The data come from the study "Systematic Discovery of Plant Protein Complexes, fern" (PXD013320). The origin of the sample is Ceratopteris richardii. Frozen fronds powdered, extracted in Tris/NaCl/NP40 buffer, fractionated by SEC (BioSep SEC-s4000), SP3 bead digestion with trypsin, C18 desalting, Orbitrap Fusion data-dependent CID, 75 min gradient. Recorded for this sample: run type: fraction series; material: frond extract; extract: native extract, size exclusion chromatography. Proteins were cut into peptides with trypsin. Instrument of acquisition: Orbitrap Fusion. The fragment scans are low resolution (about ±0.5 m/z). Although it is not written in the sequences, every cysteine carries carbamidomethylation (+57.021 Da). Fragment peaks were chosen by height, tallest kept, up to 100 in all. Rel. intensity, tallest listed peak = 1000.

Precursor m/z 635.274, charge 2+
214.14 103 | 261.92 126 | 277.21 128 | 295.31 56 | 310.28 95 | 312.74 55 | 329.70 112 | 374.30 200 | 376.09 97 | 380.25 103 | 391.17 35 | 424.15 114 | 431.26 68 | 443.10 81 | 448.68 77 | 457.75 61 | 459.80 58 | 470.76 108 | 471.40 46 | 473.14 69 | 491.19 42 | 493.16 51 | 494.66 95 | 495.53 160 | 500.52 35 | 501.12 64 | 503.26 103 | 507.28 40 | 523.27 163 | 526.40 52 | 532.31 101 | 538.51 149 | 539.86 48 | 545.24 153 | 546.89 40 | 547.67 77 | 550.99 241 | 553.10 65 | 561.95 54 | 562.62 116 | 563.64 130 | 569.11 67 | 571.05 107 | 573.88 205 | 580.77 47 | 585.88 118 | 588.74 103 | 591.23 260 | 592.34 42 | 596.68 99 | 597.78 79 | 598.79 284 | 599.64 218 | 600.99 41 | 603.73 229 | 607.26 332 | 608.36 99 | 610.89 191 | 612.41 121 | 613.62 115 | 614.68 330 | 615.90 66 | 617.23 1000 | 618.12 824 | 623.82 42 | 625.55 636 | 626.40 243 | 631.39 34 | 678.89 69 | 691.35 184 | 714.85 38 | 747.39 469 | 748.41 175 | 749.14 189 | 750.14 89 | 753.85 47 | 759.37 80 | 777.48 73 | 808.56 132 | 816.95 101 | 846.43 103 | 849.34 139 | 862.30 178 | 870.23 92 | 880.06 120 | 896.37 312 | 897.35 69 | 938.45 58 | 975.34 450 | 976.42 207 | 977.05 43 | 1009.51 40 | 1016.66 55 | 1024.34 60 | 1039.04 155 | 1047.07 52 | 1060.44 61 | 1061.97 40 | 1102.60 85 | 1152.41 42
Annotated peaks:
m/z 374.30: y3+ +QAR
m/z 503.26: y4+ +E
m/z 747.39: y6+ +DE
m/z 846.43: y7+ +V
m/z 975.34: y8+ +E
m/z 561.95: y9++ +M[+15.9949]
m/z 424.15: b3+ +FM[+15.9949]E
m/z 523.27: b4+ +V
m/z 896.37: b7+ +DEE
m/z 1024.34: b8+ +Q
m/z 277.21: b2-H2O+
m/z 748.41: y6+ 13C
m/z 897.35: b7+ 13C
m/z 976.42: y8+ 13C
Match: FM[+15.9949]EVDEEQAR
Reliability: confident
Lower-ranked matches: none
Modified residues: oxidation on M2
Chemical formula: C52H80N14O21S
Monoisotopic mass: 1268.5343 Da
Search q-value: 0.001